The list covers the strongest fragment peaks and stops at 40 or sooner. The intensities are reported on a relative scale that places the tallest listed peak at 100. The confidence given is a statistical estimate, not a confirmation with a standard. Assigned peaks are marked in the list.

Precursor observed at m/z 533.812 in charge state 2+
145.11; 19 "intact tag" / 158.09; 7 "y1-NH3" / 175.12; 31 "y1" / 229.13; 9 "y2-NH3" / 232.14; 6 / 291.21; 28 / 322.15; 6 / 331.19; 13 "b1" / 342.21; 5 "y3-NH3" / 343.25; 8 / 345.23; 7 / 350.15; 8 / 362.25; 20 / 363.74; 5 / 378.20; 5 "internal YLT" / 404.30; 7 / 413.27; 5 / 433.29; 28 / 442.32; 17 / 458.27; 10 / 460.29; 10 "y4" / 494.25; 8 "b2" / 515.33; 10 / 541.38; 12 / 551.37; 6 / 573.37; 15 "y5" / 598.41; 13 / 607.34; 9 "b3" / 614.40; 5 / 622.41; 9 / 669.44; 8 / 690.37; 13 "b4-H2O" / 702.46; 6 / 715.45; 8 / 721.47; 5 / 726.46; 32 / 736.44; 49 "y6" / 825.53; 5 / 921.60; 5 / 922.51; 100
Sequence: (itraq4)-WYLTLAR
Reliability: secure, 99%
Chemical formula: C49[13C]3H79N12[15N]O11
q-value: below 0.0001
Observed mass: 1065.609 Da
Residues the ladder does not order: T4-A6

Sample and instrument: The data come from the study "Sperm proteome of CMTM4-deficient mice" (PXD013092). The sample was sourced from Mus musculus. Recorded for this sample: material: sperm; itraq mix: Cmtm4 knockout and wild type. The sample was digested using trypsin. Run on Q Exactive.